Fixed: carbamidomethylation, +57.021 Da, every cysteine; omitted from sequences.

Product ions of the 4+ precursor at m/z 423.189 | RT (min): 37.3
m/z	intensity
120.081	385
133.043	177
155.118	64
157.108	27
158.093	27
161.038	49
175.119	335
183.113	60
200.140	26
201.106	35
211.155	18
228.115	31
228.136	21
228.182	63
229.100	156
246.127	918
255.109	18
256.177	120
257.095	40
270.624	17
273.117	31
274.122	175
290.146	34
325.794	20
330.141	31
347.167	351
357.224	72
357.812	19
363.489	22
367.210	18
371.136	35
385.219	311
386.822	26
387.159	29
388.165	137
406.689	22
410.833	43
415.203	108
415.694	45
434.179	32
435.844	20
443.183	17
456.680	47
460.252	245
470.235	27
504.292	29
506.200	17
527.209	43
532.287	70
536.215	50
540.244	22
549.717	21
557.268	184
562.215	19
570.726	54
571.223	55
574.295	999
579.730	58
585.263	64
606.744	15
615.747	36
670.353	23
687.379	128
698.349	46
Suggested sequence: RVEFSGECLNLGDR, carrying a calcium ion in place of two protons (+37.947 Da) at an undetermined site
Confidence in the match: probable, 90%
Not ruled out: n/a
Protein match: Beta-crystallin B1 (CRYBB1, P07318) | Protein positions: 74-87 | Species: Bos taurus | Measured neutral mass: 1688.727 Da
Assignments:
120.081  b2-NH3++
133.043  immonium C(cam)
157.108  y1-H2O
158.093  y1-NH3
175.119  y1
200.140  internal LN-CO
228.136  internal LN
228.182  a2
246.127  internal CL-CO
256.177  b2
273.117  y2-NH3
274.122  internal CL
290.146  y2
330.141  y3-NH3
347.167  y3
357.224  a3
367.210  b3-H2O
385.219  b3
388.165  internal CLN
415.203  y7-H2O++
415.694  y7-NH3++
460.252  y4
504.292  a4
527.209  y9-H2O++
532.287  b4
536.215  y9++
549.717  b9-H2O++
557.268  y5-NH3
570.726  y10-H2O++
571.223  y10-H2O++ 13C
574.295  y5
579.730  y10++
606.744  b10-H2O++
615.747  b10++
670.353  y6-NH3
687.379  y6

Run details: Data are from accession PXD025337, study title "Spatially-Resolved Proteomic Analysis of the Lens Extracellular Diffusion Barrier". Sample species: Bos taurus. Recorded for this sample: material: lens cortex (laser capture microdissected). enzyme=trypsin. Run on Q Exactive Plus, fragmented with HCD.